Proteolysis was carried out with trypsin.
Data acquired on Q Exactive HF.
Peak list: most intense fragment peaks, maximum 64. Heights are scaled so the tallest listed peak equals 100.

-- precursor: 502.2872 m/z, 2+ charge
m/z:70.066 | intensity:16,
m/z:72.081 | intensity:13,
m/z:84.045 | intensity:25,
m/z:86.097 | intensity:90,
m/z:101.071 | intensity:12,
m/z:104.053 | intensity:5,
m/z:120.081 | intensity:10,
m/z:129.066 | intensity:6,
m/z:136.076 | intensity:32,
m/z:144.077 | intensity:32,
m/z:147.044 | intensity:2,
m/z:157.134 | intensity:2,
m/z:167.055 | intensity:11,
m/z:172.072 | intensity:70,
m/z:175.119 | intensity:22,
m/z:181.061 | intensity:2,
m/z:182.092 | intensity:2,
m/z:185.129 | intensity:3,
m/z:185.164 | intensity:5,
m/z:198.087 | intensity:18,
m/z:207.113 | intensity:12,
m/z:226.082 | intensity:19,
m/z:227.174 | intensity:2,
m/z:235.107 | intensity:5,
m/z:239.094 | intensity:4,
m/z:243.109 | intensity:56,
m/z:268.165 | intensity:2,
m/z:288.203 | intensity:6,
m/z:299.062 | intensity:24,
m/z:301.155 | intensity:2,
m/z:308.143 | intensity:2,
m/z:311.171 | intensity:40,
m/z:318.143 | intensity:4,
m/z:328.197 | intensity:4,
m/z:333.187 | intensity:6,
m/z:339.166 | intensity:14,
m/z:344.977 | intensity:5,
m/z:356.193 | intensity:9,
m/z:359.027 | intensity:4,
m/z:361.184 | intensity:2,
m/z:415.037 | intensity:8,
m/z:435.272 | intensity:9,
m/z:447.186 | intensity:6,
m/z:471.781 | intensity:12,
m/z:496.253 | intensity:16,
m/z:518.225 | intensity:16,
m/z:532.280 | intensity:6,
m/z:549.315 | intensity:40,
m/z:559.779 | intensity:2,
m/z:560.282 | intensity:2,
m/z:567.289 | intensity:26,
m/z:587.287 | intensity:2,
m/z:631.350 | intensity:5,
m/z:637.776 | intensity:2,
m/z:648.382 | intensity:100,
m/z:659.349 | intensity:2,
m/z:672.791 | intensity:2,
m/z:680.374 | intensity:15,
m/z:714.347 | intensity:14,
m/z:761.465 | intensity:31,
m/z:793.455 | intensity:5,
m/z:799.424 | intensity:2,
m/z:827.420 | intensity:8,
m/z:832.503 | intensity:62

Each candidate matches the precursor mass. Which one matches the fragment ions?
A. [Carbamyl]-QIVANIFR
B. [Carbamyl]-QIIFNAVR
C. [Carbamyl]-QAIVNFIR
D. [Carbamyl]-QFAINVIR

[Carbamyl]-QAIVNFIR, candidate C. Ion types: b and y; matched: 5 for A, 4 for B, 10 for C and 4 for D.

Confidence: 0.85
Assigned peaks: 72.081: immonium V, 84.045: immonium Q-NH3, 86.097: immonium L/I, 101.071: immonium Q, 120.081: immonium F, 144.077: a_1+, 157.134: int(AI-CO), 172.072: b_1+, 175.119: y_1+, 185.129: int(AI), 226.082: b_2-NH3+, 243.109: b_2+, 288.203: y_2+, 328.197: a_3+, 339.166: b_3-NH3+, 356.193: b_3+, 361.184: int(VNF), 435.272: y_3+, 549.315: y_4+, 631.350: y_5-NH3+, 648.382: y_5+, 761.465: y_6+, 832.503: y_7+